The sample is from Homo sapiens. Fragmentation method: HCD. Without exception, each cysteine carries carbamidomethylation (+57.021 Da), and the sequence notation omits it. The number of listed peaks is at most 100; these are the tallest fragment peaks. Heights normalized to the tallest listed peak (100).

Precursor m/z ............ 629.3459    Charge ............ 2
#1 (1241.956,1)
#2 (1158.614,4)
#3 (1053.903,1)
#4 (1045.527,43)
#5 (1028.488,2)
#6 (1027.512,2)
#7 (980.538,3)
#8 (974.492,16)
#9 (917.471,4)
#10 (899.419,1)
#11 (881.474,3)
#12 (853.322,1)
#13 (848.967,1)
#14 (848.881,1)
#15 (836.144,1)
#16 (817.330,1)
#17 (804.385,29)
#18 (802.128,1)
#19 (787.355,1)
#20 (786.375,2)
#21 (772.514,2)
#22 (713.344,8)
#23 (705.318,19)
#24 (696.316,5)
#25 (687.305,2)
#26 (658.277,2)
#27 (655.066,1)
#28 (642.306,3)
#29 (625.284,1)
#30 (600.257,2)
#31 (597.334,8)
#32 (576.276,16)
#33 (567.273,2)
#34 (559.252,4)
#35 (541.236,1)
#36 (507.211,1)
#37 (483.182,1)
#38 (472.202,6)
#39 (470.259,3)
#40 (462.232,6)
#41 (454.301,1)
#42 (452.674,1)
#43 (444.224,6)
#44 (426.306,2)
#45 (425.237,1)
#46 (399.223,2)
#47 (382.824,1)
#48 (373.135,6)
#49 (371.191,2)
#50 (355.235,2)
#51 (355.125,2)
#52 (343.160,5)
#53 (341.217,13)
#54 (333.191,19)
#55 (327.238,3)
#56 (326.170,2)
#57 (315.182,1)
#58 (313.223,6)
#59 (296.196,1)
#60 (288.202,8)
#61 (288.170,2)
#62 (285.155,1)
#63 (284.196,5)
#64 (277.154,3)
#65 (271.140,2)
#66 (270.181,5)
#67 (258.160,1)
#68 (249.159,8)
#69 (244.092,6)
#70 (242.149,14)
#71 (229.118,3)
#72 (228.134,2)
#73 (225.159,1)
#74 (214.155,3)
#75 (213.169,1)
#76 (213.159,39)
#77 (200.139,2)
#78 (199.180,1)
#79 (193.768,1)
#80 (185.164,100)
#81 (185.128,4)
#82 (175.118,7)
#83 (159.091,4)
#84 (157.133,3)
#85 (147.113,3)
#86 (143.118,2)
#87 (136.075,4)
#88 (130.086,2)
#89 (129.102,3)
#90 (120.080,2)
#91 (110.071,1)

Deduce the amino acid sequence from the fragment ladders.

Neutral mass 1256.677 Da (precursor m/z 629.3459, 2+).

The y ladder begins at 19.018 (water plus a proton) and is read from the C-terminus:
y1 147.113: +128.095 = K
y2 333.191: +186.078 = W
y3 462.232: +129.041 = E
y4 576.276: +114.044 = N
y5 705.318: +129.042 = E
y6 804.385: +99.067 = V
y7 917.471: +113.086 = L/I
y8 974.492: +57.021 = G
y9 1045.527: +71.035 = A
y10 1158.614: +113.087 = L/I
MH+ exceeds the last y ion by 99.07, corresponding to V

In the b series, reading runs from the N-terminus and begins at a proton (1.007):
b2 213.159: +212.152 = possibly L/I + V (order not shown)
b3 284.196: +71.037 = A
b4 341.217: +57.021 = G
b5 454.301: +113.084 = L/I

So the match is VIAGIVENEWK, and its mass works out to 1256.676 Da. Telling L from I takes more than these masses.

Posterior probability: 0.99
Fragment matches: 147.113 [y1], 333.191 [y2], 462.232 [y3], 576.276 [y4], 705.318 [y5], 804.385 [y6], 917.471 [y7], 974.492 [y8], 1045.527 [y9], 1158.614 [y10], 213.159 [b2], 284.196 [b3], 341.217 [b4], 454.301 [b5], 129.102 [y1-H2O], 130.086 [y1-NH3], 315.182 [y2-H2O], 444.224 [y3-H2O], 559.252 [y4-NH3], 687.305 [y5-H2O], 786.375 [y6-H2O], 787.355 [y6-NH3], 1027.512 [y9-H2O], 185.164 [a2], 313.223 [a4], 426.306 [a5], 157.133 [int IA-CO], 185.128 [int IA], 229.118 [int VE], 242.149 [int IAG], 244.092 [int EN], 270.181 [int GIV], 343.160 [int VEN], 355.125 [int ENE-H2O], 355.235 [int IAGI], 373.135 [int ENE], 399.223 [int GIVE], 472.202 [int VENE], 159.091 [immonium W]